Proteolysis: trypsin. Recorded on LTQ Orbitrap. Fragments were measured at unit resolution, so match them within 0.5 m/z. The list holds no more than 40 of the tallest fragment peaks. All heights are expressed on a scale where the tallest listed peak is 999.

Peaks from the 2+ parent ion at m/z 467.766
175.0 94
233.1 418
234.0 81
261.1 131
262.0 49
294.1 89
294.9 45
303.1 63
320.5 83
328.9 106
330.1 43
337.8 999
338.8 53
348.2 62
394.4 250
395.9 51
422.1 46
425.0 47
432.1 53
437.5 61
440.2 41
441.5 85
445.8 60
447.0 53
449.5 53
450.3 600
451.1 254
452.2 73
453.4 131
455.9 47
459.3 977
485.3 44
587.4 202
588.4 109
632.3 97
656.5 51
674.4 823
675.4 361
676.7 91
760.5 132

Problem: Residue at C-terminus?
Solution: Arginine [R].

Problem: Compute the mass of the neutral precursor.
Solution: The calculation (m/z − 1.00728) × 2 returns 933.517 Da.

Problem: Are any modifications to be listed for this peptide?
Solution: Negative.

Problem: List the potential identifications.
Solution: {"FLSHFKR": "99%"}

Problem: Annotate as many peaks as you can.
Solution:
y5 2+ 337.8
y5 674.4
y3 450.3
a2 233.1
y5 M+1 675.4
y6 2+ 394.4
y4 587.4
b6 760.5
b2 261.1
b5 632.3
y1 175.0
y4 2+ 294.1
y2 303.1
b3 348.2
b4 485.3

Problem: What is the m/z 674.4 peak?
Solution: The signal at m/z 674.4 is annotated y5: the last 5 residues (SHFKR), charge 1+.

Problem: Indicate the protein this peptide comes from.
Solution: Protein flightless-1 homolog (Flii, Q9JJ28), residues 1032 to 1038.